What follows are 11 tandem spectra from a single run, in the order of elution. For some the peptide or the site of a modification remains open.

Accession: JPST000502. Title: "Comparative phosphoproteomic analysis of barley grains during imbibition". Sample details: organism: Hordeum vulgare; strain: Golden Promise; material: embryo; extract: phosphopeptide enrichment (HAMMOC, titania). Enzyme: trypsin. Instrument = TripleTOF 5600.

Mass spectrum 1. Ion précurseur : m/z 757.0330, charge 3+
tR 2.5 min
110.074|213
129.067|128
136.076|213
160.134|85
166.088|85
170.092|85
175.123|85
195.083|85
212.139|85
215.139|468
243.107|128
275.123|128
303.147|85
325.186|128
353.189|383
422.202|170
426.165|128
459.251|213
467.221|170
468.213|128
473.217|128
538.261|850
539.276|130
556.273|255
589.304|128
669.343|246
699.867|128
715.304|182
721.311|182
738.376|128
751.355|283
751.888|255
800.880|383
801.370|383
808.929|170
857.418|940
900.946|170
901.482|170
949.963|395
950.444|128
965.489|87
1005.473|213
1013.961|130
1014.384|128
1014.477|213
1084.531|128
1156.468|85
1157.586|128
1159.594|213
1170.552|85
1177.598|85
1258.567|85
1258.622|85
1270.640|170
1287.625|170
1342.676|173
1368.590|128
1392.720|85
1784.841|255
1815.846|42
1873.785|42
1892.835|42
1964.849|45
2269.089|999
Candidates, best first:
1. ELQNALSQQSSSTRLS(ph)PQSK	60%
2. ELQNALS(ph)QQSSSTRLSPQSK	10%
3. ELQNALSQQSS(ph)STRLSPQSK	5%
4. ELQNALSQQSSS(ph)TRLSPQSK	5%
These differ only in where the modification sits.
Ions assigned, assuming the first: y4 459.251; y10 1170.552; y14 2+ 800.880; y15 2+ 857.418; y16 1784.841; y17 2+ 949.963; y18 2+ 1013.961; b5 556.273; b6 669.343; y11-H3PO4 1159.594; y12-NH3 1368.590; y14-H3PO4 2+ 751.888; y17-H3PO4 2+ 900.946; y18-NH3 2+ 1005.473; b3-H2O 353.189; b4-H2O 467.221; b4-NH3 468.213; b5-H2O 538.261; b7-H2O 738.376; a2 215.139; prec-NH3 3+ 751.355; prec 2269.089; QN internal 243.107

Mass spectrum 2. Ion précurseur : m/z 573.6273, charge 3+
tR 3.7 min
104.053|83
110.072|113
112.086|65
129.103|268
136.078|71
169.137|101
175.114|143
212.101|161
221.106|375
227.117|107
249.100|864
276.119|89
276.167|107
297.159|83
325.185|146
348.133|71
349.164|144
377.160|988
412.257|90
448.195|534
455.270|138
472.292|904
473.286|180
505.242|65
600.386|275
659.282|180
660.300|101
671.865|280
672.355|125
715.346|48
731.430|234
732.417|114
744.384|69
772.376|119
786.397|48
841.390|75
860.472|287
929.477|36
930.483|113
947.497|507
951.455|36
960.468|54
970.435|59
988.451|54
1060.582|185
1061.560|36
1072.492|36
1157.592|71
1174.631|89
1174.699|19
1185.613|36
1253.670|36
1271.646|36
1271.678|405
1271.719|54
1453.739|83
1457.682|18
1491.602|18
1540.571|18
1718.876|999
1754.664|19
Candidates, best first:
1. (pyro)-QHQAPNISEMKPVTR	99%
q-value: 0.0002; Residues whose order the peaks leave open: Q1-H2, P12-V13, T14-R15
Ions assigned: y2 276.167; y4 472.292; y5 600.386; y6 731.430; y7 860.472; y8 947.497; y9 1060.582; y10 1174.631; y11 1271.678; y12 2+ 671.865; b2 249.100; b3 377.160; b4 448.195; b6 659.282; b7 772.376; b9 988.451; y4-NH3 455.270; y8-H2O 929.477; y8-NH3 930.483; y10-NH3 1157.592; y11-H2O 1253.670; y13-NH3 1453.739; b8-H2O 841.390; b9-H2O 970.435; a2 221.106; a3 349.164; a7 744.384; prec 1718.876; QAP internal 297.159; PNI internal 325.185; imm(M) 104.053; imm(H) 110.072; imm(R-NH3) 112.086

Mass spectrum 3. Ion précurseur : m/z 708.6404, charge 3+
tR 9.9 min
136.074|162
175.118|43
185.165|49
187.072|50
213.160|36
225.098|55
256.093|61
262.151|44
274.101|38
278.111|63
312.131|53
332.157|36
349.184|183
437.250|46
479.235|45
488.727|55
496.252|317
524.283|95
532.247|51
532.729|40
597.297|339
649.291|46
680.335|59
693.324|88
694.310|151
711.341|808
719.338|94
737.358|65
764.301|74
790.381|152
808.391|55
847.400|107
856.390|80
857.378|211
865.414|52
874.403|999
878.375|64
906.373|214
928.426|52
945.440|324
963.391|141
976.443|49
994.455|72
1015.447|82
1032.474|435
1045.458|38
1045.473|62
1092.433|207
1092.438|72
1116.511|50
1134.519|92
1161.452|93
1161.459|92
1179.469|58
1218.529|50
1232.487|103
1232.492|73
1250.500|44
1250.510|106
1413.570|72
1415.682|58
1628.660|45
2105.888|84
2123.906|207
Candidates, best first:
1. VISHSS(ph)SGAGESAYNTFSSR	50%
2. VISHSSS(ph)GAGESAYNTFSSR	45%
These differ only in where the modification sits.
Ions assigned, assuming the first: y1 175.118; y2 262.151; y3 349.184; y4 496.252; y5 597.297; y6 711.341; y7 874.403; y8 945.440; y9 1032.474; y11 1218.529; b2 213.160; b4 437.250; b5 524.283; b9 906.373; b10 963.391; b11 1092.438; b12 1179.469; b13 1250.510; b14 1413.570; b15 2+ 764.301; b16 1628.660; y3-NH3 332.157; y6-H2O 693.324; y6-NH3 694.310; y7-H2O 856.390; y7-NH3 857.378; y8-NH3 928.426; y9-NH3 1015.447; b7-H3PO4 680.335; b8-H3PO4 737.358; b9-H3PO4 808.391; b10-H3PO4 865.414; b11-H3PO4 994.455; b12-H2O 1161.459; b13-H2O 1232.492; a2 185.165; a9 878.375; prec 2123.906; GE internal 187.072; SH internal 225.098; SHS internal 312.131; imm(Y) 136.074

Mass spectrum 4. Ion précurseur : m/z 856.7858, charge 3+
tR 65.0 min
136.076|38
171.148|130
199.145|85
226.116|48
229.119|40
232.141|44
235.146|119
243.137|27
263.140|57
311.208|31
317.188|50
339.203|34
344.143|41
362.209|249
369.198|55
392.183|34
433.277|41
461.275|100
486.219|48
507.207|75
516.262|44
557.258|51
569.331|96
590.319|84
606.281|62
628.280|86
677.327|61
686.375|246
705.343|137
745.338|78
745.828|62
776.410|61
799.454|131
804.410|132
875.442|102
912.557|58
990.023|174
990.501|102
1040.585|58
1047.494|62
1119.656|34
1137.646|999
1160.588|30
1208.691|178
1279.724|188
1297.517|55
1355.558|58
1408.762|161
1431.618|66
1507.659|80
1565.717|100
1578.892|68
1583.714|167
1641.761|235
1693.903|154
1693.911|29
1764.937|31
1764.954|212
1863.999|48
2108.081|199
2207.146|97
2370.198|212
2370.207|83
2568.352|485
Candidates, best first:
1. VVYVEDVADGLEAAPGALIGLFHGR	99%
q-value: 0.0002; Residues whose order the peaks leave open: G16-A17, G20-L21, G24-R25
Ions assigned: y2 232.141; y3 369.198; y4 516.262; y6 686.375; y7 799.454; y8 912.557; y10 1040.585; y11 1137.646; y11 2+ 569.331; y12 1208.691; y13 1279.724; y14 1408.762; y16 1578.892; y17 1693.903; y18 1764.937; y19 1863.999; y20 2+ 990.023; y21 2108.081; y22 2207.146; y23 2370.207; b2 199.145; b3 362.209; b4 461.275; b5 590.319; b6 705.343; b7 804.410; b8 875.442; b10 1047.494; b11 1160.588; a2 171.148; a4 433.277; prec 2568.352; APG internal 226.116; VE internal 229.119; VY-CO internal 235.146; VY internal 263.140; PGAL internal 339.203; VED internal 344.143; YVE internal 392.183; YVED internal 507.207; imm(Y) 136.076

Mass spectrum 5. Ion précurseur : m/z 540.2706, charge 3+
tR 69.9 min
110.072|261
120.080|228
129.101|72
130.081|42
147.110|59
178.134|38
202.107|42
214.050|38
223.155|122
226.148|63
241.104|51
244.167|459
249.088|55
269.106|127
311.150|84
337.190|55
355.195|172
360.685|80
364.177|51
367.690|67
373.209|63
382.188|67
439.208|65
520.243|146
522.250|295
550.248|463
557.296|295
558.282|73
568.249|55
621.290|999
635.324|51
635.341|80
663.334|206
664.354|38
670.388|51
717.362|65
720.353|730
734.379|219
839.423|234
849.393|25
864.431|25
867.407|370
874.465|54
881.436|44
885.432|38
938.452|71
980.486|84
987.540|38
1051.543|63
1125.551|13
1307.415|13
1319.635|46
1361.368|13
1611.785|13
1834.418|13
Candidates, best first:
1. EGLMHIGFITM(ox)EPK	99%
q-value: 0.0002; Residues whose order the peaks leave open: E1-L3, M4-H5
Ions assigned: y1 147.110; y2 244.167; y3 373.209; y4 520.243; y5 621.290; y5 2+ 311.150; y6 734.379; y6 2+ 367.690; y7 881.436; y8 938.452; y9 1051.543; y11 1319.635; b5 568.249; b8 885.432; y1-H2O 129.101; y3-H2O 355.195; y6-NH3 717.362; y7-NH3 864.431; y8-CH4SO 874.465; b5-H2O 550.248; b6-H2O 663.334; b7-H2O 720.353; b7-H2O 2+ 360.685; b8-H2O 867.407; b9-H2O 980.486; TM(ox) internal 249.088; MH internal 269.106; LMH internal 382.188; GLMH internal 439.208; imm(H) 110.072; imm(F) 120.080

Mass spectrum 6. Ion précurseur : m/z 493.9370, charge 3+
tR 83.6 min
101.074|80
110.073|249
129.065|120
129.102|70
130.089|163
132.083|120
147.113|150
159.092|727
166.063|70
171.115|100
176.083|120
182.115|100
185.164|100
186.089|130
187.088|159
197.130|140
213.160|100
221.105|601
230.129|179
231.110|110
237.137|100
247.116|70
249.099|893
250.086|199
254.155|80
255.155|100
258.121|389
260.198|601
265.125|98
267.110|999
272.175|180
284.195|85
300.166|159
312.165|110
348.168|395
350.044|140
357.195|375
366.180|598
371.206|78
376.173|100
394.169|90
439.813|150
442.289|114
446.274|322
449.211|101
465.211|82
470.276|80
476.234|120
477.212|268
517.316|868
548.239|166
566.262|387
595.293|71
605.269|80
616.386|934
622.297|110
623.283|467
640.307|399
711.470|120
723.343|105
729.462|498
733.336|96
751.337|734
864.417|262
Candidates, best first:
1. EHVEAGQIVAWLK	99%
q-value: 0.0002; Residues whose order the peaks leave open: E1-H2, E4-A5
Ions assigned: y1 147.113; y2 260.198; y3 446.274; y4 517.316; y5 616.386; y6 729.462; b2 267.110; b3 366.180; b5 566.262; b6 623.283; b7 751.337; b7 2+ 376.173; b8 864.417; y1-H2O 129.102; y1-NH3 130.089; b2-H2O 249.099; b3-H2O 348.168; b4-H2O 477.212; b5-H2O 548.239; b6-H2O 605.269; b7-H2O 733.336; a7 723.343; AG internal 129.065; IV-CO internal 185.164; GQ internal 186.089; IV internal 213.160; HV internal 237.137; VAW internal 357.195; AWL internal 371.206; IVAW internal 470.276; imm(H) 110.073; imm(W) 159.092

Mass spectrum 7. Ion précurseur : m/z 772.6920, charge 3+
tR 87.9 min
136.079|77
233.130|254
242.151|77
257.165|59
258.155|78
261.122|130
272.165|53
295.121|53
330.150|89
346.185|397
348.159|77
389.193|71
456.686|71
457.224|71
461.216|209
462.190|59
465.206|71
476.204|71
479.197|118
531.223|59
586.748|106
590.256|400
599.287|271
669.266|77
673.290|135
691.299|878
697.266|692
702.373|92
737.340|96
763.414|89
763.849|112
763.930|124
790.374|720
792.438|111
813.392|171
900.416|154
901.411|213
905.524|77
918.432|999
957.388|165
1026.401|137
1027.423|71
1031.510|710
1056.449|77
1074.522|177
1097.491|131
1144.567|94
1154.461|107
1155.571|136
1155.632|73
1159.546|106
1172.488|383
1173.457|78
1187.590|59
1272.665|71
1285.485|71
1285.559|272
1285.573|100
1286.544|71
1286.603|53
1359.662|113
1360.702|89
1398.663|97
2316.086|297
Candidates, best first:
1. RTSS(ph)ANPYSQILQVTEDGNR	45%
2. RTS(ph)SANPYSQILQVTEDGNR	45%
3. RT(ph)SSANPYSQILQVTEDGNR	5%
These differ only in where the modification sits.
Ions assigned, assuming the first: y3 346.185; y4 461.216; y5 590.256; y6 691.299; y7 790.374; y8 918.432; y9 1031.510; y11 1272.665; y12 1359.662; b2 258.155; b6 697.266; b8 957.388; b8 2+ 479.197; b10 1172.488; b10 2+ 586.748; b11 1285.559; b12 1398.663; b13 2+ 763.849; b14 2+ 813.392; y6-H2O 673.290; y8-H2O 900.416; y8-NH3 901.411; b6-H3PO4 599.287; b9-H2O 1026.401; b10-H3PO4 1074.522; b10-H2O 1154.461; b11-H3PO4 1187.590; prec 2316.086; PY-CO internal 233.130; QI internal 242.151; PY internal 261.122; PYS internal 348.159; imm(Y) 136.079

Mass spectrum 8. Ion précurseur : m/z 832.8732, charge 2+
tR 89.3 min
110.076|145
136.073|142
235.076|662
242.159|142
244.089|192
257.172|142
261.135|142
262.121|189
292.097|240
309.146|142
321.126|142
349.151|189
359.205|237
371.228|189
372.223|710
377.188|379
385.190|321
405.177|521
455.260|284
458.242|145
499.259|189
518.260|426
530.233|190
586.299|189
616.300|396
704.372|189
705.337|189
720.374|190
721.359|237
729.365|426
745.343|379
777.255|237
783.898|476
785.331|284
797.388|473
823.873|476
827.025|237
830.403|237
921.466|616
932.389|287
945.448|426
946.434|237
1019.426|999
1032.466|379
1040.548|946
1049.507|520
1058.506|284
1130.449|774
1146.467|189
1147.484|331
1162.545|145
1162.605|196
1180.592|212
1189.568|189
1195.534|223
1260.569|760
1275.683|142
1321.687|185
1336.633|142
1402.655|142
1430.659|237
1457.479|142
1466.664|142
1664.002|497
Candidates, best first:
1. M(ox)SGLLQSFTMT(ph)PQK	99%
Residues whose order the peaks leave open: M1-S2, T9-T11, P12-K14
Ions assigned: y3 372.223; y6 785.331; y7 932.389; y8 1019.426; y9 1147.484; y10 1260.569; y12 1430.659; b2 235.076; b3 292.097; b4 405.177; b5 518.260; y4-H3PO4 455.260; y5-H3PO4 586.299; y8-H3PO4 921.466; y9-H3PO4 1049.507; y9-NH3 1130.449; y10-H3PO4 1162.605; y11-H3PO4 1275.683; b11-H3PO4 1195.534; a4 377.188; prec-H3PO4 2+ 783.898; prec-H2O 2+ 823.873; SGLL internal 371.228

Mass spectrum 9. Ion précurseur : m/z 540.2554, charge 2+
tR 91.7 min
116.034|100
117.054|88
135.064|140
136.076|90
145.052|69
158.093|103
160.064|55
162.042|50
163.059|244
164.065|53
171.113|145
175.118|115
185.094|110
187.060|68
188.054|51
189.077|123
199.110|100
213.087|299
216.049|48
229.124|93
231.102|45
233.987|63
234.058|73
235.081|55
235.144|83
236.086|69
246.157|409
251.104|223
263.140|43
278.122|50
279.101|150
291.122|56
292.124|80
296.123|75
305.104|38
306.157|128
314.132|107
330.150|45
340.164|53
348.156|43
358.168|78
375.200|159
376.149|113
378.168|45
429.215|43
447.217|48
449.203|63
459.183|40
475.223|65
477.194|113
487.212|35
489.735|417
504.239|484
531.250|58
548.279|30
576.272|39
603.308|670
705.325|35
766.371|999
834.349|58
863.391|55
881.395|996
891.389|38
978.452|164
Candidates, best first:
1. TPDYVEEAR	99%
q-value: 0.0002; Residues whose order the peaks leave open: none
Ions assigned: y1 175.118; y2 246.157; y3 375.200; y4 504.239; y5 603.308; y6 766.371; y7 881.395; y8 978.452; y8 2+ 489.735; b2 199.110; b3 314.132; b4 477.194; b5 576.272; b7 834.349; y1-NH3 158.093; y3-NH3 358.168; y4-NH3 487.212; y7-H2O 863.391; b3-H2O 296.123; b4-H2O 459.183; a2 171.113; a4 449.203; prec-H2O 2+ 531.250; PD internal 213.087; YV-CO internal 235.144; YV internal 263.140; PDY internal 376.149; DYV internal 378.168; imm(Y) 136.076

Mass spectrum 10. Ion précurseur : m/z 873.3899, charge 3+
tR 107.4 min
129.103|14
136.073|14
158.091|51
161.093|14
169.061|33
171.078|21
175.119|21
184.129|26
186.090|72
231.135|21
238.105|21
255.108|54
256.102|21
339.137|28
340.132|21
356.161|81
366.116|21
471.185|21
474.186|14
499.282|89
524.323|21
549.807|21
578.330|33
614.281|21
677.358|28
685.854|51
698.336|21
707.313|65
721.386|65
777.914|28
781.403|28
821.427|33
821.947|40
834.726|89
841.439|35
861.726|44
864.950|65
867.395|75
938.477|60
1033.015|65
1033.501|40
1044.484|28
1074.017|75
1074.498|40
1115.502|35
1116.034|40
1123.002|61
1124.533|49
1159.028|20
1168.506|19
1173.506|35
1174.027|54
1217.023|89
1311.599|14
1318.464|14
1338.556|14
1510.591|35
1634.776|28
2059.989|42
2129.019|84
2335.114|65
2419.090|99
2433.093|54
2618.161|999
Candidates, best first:
1. NASTSS(ph)DM(ox)SSLASQGTPSNSAPLRR	65%
2. NASTS(ph)SDM(ox)SSLASQGTPSNSAPLRR	30%
These differ only in where the modification sits.
Ions assigned, assuming the first: y1 175.119; y9 2+ 499.282; y10 2+ 549.807; y13 2+ 685.854; y14 2+ 721.386; y15 2+ 777.914; y16 2+ 821.427; y17 2+ 864.950; y18 2+ 938.477; y21 2+ 1123.002; y22 2+ 1173.506; y23 2433.093; y23 2+ 1217.023; b2 186.090; y4-NH3 524.323; y13-NH3 2+ 677.358; y20-H3PO4 2059.989; y21-H3PO4 2+ 1074.017; y22-H3PO4 2+ 1124.533; y23-H3PO4 2335.114; b2-NH3 169.061; b3-H2O 255.108; b4-H2O 356.161; b13-NH3 1318.464; a2 158.091; prec-H2O 3+ 867.395; prec 2618.161

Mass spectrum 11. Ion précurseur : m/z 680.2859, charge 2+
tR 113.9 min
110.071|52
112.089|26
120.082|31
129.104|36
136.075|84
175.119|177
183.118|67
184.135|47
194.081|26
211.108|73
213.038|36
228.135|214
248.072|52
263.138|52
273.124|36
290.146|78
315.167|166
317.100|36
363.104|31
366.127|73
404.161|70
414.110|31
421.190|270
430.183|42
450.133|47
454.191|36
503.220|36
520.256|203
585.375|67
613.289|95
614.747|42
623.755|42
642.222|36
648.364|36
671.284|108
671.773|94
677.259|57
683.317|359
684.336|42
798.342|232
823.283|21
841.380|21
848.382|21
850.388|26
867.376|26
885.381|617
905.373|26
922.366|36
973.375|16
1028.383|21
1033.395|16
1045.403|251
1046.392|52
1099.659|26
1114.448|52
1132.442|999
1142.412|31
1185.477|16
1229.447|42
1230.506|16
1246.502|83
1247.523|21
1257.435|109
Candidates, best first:
1. LNSC(cam)SDYVMDR	99%
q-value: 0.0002; Residues whose order the peaks leave open: none
Ions assigned: y1 175.119; y2 290.146; y3 421.190; y4 520.256; y5 683.317; y6 798.342; y7 885.381; y8 1045.403; y9 1132.442; y10 1246.502; y10 2+ 623.755; b2 228.135; b3 315.167; b6 677.259; b10 1185.477; y2-NH3 273.124; y3-NH3 404.161; y4-NH3 503.220; y7-H2O 867.376; y8-NH3 1028.383; y9-H2O 1114.448; y10-NH3 1229.447; y10-H2O 2+ 614.747; b2-NH3 211.108; b7-NH3 823.283; b8-NH3 922.366; prec-H2O 2+ 671.284; prec-NH3 2+ 671.773; SC(cam) internal 248.072; YV internal 263.138; SC(cam)SD internal 450.133; imm(R-NH3) 112.089; imm(Y) 136.075